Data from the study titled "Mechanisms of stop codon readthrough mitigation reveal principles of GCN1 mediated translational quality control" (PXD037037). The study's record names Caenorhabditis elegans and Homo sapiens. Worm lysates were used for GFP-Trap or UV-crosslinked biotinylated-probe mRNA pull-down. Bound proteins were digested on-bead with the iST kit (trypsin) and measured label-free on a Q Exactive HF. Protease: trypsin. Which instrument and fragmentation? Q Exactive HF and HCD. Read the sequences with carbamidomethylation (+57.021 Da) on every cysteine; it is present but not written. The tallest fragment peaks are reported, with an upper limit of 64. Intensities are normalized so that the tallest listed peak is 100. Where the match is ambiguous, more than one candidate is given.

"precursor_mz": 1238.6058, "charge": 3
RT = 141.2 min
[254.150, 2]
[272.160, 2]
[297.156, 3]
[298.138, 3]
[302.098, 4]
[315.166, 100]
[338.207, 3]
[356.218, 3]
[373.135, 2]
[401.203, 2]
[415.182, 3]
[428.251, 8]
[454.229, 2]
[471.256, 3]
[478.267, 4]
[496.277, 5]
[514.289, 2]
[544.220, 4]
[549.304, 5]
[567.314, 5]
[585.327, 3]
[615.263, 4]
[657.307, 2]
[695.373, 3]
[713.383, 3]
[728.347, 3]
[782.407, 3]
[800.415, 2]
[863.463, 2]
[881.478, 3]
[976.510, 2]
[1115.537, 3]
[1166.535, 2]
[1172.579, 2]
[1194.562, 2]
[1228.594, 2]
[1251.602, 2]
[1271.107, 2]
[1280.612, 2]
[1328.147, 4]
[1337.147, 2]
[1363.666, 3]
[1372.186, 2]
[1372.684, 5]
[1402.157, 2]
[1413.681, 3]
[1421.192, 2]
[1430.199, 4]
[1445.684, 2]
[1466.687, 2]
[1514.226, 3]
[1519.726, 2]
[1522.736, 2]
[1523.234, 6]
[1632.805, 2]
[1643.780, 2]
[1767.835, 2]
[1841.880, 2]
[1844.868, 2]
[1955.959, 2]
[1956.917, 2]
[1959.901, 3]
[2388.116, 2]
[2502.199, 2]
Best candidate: no peptide assigned